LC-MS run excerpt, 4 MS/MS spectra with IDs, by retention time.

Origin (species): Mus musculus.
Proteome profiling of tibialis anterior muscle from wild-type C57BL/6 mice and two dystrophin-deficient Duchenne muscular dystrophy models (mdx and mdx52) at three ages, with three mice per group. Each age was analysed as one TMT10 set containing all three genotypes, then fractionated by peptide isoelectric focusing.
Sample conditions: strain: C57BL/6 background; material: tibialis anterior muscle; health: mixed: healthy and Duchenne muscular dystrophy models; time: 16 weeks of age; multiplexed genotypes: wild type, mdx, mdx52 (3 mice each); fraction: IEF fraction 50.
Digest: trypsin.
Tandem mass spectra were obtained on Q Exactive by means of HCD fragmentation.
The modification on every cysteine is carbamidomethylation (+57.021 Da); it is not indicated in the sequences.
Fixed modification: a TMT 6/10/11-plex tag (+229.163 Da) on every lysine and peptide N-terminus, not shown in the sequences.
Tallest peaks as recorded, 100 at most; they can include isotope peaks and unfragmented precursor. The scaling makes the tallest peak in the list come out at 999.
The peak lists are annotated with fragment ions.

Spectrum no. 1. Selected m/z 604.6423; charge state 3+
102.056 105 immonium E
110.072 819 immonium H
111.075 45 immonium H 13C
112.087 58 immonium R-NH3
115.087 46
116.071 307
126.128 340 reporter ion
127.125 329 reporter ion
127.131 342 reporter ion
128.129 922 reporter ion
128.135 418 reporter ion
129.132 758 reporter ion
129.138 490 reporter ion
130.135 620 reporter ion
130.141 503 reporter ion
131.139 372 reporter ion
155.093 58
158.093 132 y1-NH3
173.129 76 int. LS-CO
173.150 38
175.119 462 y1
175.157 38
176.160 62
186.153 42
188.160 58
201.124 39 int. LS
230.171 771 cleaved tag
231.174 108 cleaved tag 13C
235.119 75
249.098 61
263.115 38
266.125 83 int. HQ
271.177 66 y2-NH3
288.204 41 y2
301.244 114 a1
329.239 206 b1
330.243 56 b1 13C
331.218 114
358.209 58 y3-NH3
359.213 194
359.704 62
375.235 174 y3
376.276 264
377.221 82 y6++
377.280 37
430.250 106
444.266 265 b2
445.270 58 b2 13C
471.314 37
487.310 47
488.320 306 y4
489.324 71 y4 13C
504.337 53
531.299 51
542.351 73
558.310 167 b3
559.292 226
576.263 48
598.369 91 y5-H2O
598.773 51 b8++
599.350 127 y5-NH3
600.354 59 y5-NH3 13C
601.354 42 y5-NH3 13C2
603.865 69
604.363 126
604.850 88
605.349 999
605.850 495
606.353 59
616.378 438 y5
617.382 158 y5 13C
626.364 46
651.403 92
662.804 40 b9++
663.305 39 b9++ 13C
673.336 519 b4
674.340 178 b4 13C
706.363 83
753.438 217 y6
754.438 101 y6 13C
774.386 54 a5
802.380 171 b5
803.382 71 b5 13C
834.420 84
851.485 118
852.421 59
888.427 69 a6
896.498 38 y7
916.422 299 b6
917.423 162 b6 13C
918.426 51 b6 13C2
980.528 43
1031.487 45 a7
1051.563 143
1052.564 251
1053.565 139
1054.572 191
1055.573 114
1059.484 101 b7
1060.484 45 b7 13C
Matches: {"VDNDENE[+14.0157]HQLSLR": "strong, 90%"}
Error: +2.1 ppm; Protein match: Nucleophosmin (Npm1, Q61937); Observed mass: 1810.905 Da

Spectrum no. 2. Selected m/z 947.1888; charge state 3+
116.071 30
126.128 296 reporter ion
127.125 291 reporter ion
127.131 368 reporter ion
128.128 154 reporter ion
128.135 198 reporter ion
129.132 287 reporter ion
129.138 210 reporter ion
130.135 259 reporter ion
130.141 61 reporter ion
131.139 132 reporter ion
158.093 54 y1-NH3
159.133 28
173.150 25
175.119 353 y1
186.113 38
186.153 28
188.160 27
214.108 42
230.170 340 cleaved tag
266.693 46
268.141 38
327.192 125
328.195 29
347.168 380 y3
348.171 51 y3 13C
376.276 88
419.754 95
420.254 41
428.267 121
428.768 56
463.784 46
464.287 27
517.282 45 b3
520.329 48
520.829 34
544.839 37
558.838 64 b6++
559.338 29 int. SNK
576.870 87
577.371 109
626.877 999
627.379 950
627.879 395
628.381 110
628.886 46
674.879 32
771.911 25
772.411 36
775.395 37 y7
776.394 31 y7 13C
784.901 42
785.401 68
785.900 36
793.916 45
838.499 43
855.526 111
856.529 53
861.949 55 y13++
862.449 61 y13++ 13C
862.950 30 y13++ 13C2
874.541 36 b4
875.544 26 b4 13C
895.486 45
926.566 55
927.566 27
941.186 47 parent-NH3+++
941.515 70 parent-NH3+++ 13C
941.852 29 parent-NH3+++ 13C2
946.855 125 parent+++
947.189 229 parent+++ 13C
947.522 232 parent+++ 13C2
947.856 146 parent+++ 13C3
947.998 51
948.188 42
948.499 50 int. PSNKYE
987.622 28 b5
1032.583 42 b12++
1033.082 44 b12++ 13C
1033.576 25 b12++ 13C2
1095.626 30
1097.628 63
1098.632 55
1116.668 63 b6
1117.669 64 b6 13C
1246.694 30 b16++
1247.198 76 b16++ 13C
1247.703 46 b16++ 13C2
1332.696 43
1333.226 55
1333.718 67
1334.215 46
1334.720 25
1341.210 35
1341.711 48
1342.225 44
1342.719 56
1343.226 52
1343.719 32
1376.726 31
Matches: {"GTEKLEPSNKYEISIDGDR selected as M+1": "very strong, 99%"}
Protein match: Titin (Ttn, A2ASS6); Observed mass: 2838.545 Da (M+1 peak)

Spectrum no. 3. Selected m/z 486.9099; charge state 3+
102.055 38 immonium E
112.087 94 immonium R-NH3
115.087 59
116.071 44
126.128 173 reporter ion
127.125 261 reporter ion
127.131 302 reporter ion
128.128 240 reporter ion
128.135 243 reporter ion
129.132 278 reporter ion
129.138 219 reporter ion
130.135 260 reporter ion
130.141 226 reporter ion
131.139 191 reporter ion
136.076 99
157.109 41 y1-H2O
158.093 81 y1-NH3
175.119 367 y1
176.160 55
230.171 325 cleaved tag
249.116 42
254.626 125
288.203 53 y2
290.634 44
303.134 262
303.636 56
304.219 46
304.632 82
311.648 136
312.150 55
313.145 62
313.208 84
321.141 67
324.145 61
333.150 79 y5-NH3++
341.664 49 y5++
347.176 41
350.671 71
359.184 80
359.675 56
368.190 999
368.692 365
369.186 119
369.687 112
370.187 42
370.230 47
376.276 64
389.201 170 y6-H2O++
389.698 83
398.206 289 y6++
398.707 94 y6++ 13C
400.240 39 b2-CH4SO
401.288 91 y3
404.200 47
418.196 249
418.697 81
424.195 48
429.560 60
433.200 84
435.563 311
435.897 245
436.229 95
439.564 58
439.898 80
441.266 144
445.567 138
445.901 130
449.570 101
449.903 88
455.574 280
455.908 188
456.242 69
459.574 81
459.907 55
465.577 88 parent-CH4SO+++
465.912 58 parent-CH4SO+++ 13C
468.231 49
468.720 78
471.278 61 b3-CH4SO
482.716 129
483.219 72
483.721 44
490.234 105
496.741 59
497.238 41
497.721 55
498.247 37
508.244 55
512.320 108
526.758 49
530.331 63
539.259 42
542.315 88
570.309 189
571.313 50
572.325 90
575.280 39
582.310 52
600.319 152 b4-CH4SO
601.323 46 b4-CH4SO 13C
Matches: {"M[+15.9949]SAEINEIIR with a calcium ion in place of two protons (+37.947 Da); the site is not settled": "strong, 90%"}
Protein match: Vinculin (Vcl, Q64727); Observed mass: 1457.708 Da

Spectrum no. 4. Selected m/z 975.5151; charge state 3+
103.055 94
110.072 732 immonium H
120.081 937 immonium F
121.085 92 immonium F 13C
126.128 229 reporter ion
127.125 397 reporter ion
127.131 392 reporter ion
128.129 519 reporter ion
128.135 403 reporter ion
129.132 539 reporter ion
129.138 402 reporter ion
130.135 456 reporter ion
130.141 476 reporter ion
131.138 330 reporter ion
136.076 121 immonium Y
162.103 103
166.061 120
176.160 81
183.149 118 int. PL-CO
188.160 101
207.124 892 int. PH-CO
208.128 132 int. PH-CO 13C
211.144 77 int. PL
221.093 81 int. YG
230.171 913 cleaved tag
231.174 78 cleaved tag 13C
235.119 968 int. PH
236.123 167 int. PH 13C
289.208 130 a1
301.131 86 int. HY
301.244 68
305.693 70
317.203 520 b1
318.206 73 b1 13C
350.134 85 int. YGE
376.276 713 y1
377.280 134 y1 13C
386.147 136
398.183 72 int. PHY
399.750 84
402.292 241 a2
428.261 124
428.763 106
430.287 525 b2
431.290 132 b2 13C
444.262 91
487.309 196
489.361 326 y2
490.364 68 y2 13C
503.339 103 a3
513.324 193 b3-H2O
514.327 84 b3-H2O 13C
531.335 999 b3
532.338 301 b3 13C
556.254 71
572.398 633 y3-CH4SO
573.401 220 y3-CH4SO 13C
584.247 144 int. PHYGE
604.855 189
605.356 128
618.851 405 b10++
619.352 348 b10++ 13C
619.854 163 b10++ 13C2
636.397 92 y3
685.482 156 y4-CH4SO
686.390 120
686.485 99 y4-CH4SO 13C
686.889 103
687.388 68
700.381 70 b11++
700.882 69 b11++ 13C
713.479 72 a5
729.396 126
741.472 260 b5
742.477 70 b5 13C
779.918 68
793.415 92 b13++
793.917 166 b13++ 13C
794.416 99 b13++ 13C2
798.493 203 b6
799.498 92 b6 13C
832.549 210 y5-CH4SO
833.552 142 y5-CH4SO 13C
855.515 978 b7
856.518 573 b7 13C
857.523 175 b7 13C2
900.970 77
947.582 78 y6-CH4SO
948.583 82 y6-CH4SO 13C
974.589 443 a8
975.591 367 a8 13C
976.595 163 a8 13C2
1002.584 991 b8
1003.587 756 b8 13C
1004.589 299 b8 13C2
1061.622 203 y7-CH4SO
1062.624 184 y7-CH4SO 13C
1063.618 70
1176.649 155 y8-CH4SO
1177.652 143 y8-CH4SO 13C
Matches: {"SITPLGGFPHYGEVN[+0.9840]NDFIM[+15.9949]LK": "strong, 85%"}
Error: +1.3 ppm; Protein match: Large ribosomal subunit protein uL3-like (Rpl3l, E9PWZ3); Observed mass: 2923.523 Da